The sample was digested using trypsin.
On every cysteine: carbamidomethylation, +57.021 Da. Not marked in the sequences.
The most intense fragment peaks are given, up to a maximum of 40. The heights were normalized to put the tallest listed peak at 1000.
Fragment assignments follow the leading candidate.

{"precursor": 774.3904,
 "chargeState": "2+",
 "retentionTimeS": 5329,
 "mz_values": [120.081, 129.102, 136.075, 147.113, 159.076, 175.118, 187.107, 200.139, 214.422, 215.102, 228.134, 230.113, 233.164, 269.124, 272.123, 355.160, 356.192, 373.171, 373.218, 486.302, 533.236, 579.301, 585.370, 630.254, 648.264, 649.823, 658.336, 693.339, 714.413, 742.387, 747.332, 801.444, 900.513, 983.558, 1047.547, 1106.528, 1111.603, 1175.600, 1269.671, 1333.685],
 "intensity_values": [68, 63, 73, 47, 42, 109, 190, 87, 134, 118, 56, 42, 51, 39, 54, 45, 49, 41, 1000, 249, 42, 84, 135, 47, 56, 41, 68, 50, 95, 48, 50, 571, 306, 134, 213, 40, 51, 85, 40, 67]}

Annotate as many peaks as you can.
y1 +R = 175.118, y3 +PT = 373.218, y4 +I = 486.302, y5 +V = 585.370, y6 +E = 714.413, y7 +S = 801.444, y8 +V = 900.513, y9 +M[Oxidation] = 1047.547, y10 +Q = 1175.600, y12 +GT = 1333.685, b2 +DV = 215.102, b3 +G = 272.123, b4 +T = 373.171, b6 +QM[Oxidation] = 648.264, b7 +V = 747.332, y3-17 = 356.192, y10-64 = 1111.603, y10-18^2 = 579.301, y12-64 = 1269.671, y12-18^2 = 658.336, b4-18 = 355.160, b6-18 = 630.254, a2 = 187.107, p-64^2 = 742.387, internal GT = 159.076, internal TQ = 230.113

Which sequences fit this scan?
DVGTQM[Oxidation]VSEVIPTR
Conf.: 99%

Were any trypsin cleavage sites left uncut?
Zero.

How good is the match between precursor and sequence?
Using the theoretical m/z of 774.3903, one obtains an error of +0.1 ppm.